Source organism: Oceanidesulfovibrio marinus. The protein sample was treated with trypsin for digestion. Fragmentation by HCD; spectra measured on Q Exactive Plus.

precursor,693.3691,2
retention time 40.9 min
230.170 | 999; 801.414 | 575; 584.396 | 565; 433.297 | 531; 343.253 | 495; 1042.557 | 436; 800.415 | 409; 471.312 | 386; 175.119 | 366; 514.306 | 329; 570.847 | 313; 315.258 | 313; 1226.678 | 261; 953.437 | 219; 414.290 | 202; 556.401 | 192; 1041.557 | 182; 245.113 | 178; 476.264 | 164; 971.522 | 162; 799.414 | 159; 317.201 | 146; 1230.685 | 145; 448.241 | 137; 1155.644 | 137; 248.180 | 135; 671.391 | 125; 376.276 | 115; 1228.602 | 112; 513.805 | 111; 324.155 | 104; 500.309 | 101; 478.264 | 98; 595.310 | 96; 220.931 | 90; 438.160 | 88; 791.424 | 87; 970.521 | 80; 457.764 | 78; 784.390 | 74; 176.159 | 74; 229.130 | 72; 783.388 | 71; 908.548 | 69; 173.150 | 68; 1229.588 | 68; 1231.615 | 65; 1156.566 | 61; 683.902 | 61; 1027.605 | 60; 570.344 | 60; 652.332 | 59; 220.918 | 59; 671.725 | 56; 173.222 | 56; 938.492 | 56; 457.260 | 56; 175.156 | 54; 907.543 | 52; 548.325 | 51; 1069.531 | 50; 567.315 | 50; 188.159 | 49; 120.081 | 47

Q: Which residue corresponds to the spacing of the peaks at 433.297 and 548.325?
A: The spacing comes out at 115.028. That corresponds to asparagine (N) with deamidation, residue mass 115.027.

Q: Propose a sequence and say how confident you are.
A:
1. (tmt)-SMFGWN(deam)GK(tmt), probability 99%

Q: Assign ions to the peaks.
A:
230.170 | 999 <cleaved tag>; 801.414 | 575 <?>; 584.396 | 565 <?>; 433.297 | 531 <y2+>; 343.253 | 495 <?>; 1042.557 | 436 <?>; 800.415 | 409 <?>; 471.312 | 386 <?>; 175.119 | 366 <?>; 514.306 | 329 <?>; 570.847 | 313 <?>; 315.258 | 313 <?>; 1226.678 | 261 <?>; 953.437 | 219 <b6+>; 414.290 | 202 <?>; 556.401 | 192 <?>; 1041.557 | 182 <?>; 245.113 | 178 <?>; 476.264 | 164 <?>; 971.522 | 162 <?>; 799.414 | 159 <?>; 317.201 | 146 <b1+>; 1230.685 | 145 <?>; 448.241 | 137 <b2+>; 1155.644 | 137 <?>; 248.180 | 135 <?>; 671.391 | 125 <?>; 376.276 | 115 <y1+>; 1228.602 | 112 <?>; 513.805 | 111 <?>; 324.155 | 104 <?>; 500.309 | 101 <?>; 478.264 | 98 <?>; 595.310 | 96 <b3+>; 220.931 | 90 <?>; 438.160 | 88 <?>; 791.424 | 87 <y5+>; 970.521 | 80 <?>; 457.764 | 78 <?>; 784.390 | 74 <?>; 176.159 | 74 <?>; 229.130 | 72 <?>; 783.388 | 71 <?>; 908.548 | 69 <?>; 173.150 | 68 <?>; 1229.588 | 68 <?>; 1231.615 | 65 <?>; 1156.566 | 61 <?>; 683.902 | 61 <?>; 1027.605 | 60 <?>; 570.344 | 60 <?>; 652.332 | 59 <b4+>; 220.918 | 59 <?>; 671.725 | 56 <?>; 173.222 | 56 <?>; 938.492 | 56 <y6+>; 457.260 | 56 <?>; 175.156 | 54 <?>; 907.543 | 52 <?>; 548.325 | 51 <y3+>; 1069.531 | 50 <y7+>; 567.315 | 50 <a3+>; 188.159 | 49 <?>; 120.081 | 47 <immonium F>

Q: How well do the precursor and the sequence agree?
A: The calculated m/z equals 693.3680; accordingly, the error equals +1.5 ppm.

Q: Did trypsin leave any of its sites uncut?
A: No.

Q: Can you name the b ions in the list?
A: b1, b2, b3, b4 and b6.

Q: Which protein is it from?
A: L-dopachrome isomerase (DQK91_19895, A0A6P1ZAV3), residues 105 to 112.